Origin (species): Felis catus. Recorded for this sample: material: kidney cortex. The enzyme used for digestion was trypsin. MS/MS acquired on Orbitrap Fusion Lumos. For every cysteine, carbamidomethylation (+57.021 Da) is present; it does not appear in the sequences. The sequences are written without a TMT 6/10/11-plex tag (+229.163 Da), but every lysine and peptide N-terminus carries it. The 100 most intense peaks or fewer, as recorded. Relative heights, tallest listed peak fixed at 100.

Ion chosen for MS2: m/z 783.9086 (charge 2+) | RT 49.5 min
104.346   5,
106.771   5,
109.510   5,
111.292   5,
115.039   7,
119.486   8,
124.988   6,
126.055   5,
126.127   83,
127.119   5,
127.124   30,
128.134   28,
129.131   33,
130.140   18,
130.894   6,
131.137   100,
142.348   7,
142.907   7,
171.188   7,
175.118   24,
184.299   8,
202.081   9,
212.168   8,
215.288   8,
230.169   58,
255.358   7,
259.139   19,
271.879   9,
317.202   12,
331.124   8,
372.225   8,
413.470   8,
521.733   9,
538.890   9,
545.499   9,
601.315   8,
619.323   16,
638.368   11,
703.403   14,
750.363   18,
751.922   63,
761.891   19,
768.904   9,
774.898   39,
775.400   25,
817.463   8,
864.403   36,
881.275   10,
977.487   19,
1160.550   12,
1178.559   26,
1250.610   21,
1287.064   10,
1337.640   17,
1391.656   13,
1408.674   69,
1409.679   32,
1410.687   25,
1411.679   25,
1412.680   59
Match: SGSGTMNLGGSLTR
Match confidence: secure, 99%
Mods: only the fixed ones
Monoisotopic mass: 1565.8034 Da
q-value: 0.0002
Stretches of unproven order: G2-T5, G9-S11, L12-T13
Fragment ions: 131.137 tag reporter, 126.127 tag reporter, 230.169 cleaved tag, 774.898 precursor-H2O^2, 864.403 b7, 129.131 tag reporter, 127.124 tag reporter, 128.134 tag reporter, 1178.559 b11, 775.400 precursor-H2O^2 isotope, 175.118 y1, 1250.610 y13, 977.487 b8, 259.139 y2-NH3, 750.363 b6, 130.140 tag reporter, 619.323 b5, 703.403 y7, 317.202 b1, 1160.550 b11-H2O, 202.081 GSG internal, 372.225 y3-NH3, 601.315 b5-H2O, 127.119 tag reporter